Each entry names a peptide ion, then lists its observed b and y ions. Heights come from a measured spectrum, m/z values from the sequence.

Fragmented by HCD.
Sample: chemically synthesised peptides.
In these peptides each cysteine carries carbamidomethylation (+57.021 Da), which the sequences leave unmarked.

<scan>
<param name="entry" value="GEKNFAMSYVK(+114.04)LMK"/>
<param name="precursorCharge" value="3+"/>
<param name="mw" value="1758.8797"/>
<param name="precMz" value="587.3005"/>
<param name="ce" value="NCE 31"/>
<moz>147.1128 187.0713 278.1533 288.6425 315.1663 324.1610 366.7255 391.2374 429.2092 433.1973 448.2571 491.7731 576.2776 633.3752 647.3148 685.3321 723.3676 732.4437 778.3552 787.4151 865.3873 895.5070 982.5390 1028.4506 1113.5795 1184.6166</moz>
<rel_int>0.33 0.07 0.27 0.03 0.06 0.07 0.10 0.30 0.09 0.05 0.12 0.03 0.22 1.00 0.66 0.08 0.04 0.89 0.29 0.09 0.22 0.45 0.78 0.11 0.20 0.03</rel_int>
<ion>"y1" "b2" "y2" "b5++" "b3" "b6++" "y5++" "y3" "b4" "b8++" "y6++" "y7++" "b5" "y4" "b6" "b11++" "y11++" "y5" "b7" "y12++" "b8" "y6" "y7" "b9" "y8" "y9"</ion>
</scan>

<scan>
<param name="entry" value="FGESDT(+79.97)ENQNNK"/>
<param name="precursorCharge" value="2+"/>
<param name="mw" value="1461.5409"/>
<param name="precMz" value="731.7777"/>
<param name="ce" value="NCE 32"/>
<moz>147.1128 205.0972 261.1557 334.1397 375.1987 421.1718 503.2572 536.1987 617.3002 746.3428 1042.3837 1129.4158</moz>
<rel_int>0.12 1.00 0.26 0.64 0.37 0.10 0.21 0.22 0.64 0.51 0.13 0.34</rel_int>
<ion>"y1" "b2" "y2" "b3" "y3" "b4" "y4" "b5" "y5" "y6" "y8" "y9"</ion>
</scan>

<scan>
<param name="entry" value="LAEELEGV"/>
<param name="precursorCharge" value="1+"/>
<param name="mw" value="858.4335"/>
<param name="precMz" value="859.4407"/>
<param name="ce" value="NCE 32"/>
<moz>118.0863 175.1077 185.1284 304.1503 314.1711 417.2344 443.2137 546.2770 556.2977 675.3196 685.3403 742.3618</moz>
<rel_int>0.04 0.05 0.47 0.07 0.48 0.07 1.00 0.02 0.19 0.02 0.08 0.03</rel_int>
<ion>"y1" "y2" "b2" "y3" "b3" "y4" "b4" "y5" "b5" "y6" "b6" "b7"</ion>
</scan>

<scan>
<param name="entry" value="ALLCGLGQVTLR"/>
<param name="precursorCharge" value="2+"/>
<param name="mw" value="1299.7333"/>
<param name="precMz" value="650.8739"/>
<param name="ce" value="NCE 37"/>
<moz>175.1190 185.1284 288.2030 298.2125 389.2507 488.3191 502.2713 515.2646 616.3777 673.3992 786.4832 843.5047 1003.5353 1116.6194</moz>
<rel_int>0.18 0.54 0.05 0.10 0.14 0.14 0.05 0.03 0.09 0.79 0.22 1.00 0.86 0.28</rel_int>
<ion>"y1" "b2" "y2" "b3" "y3" "y4" "y9++" "b5" "y5" "y6" "y7" "y8" "y9" "y10"</ion>
</scan>

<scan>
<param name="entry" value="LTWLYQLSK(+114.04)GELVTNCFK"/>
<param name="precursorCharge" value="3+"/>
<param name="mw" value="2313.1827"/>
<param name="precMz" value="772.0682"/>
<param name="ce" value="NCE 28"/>
<moz>147.1128 215.1390 294.1812 401.2183 454.2119 514.3024 568.2548 652.8535 655.3321 669.3025 677.3657 698.8481 755.3901 768.3709 805.4243 819.4194 881.4550 900.9511 918.5084 957.4931 1010.4976 1050.5327 1067.5190 1101.0566 1309.6569 1396.6890 1433.7423 1509.7729</moz>
<rel_int>0.09 0.40 0.13 0.38 0.10 0.20 0.26 0.04 0.22 0.98 0.09 0.27 0.29 0.68 0.08 0.23 0.44 1.00 0.08 0.42 0.14 0.56 0.71 0.11 0.11 0.22 0.05 0.14</rel_int>
<ion>"y1" "b2" "y2" "b3" "y3" "b4" "y4" "b10++" "y10++" "y5" "b5" "y11++" "y12++" "y6" "b6" "y13++" "y7" "y14++" "b7" "y15++" "y8" "y16++" "y9" "y17++" "y10" "y11" "b11" "y12"</ion>
</scan>

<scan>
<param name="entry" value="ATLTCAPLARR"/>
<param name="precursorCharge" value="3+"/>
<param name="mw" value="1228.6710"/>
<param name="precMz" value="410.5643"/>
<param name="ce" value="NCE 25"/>
<moz>173.0921 175.1190 306.7007 342.2192 387.2238 422.2345 472.7584 529.3004 579.8242 612.3940</moz>
<rel_int>0.12 0.02 0.02 0.04 0.01 0.23 0.73 1.00 0.17 0.02</rel_int>
<ion>"b2" "y1" "y5++" "y6++" "b4" "y7++" "y8++" "y9++" "y10++" "y5"</ion>
</scan>

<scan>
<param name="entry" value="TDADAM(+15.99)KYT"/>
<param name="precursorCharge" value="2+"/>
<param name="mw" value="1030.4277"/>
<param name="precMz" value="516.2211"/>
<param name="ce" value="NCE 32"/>
<moz>120.0655 217.0819 283.1288 288.1190 315.1518 403.1460 408.1838 411.2238 456.6920 474.1831 558.2592 621.2184 629.2963 744.3232 749.3134 815.3604 912.3768 930.3873</moz>
<rel_int>0.18 1.00 0.07 0.12 0.01 0.08 0.02 0.17 0.03 0.04 0.09 0.04 0.17 0.18 0.05 0.26 0.06 0.09</rel_int>
<ion>"y1" "b2" "y2" "b3" "y5++" "b4" "y7++" "y3" "b8++" "b5" "y4" "b6" "y5" "y6" "b7" "y7" "b8" "y8"</ion>
</scan>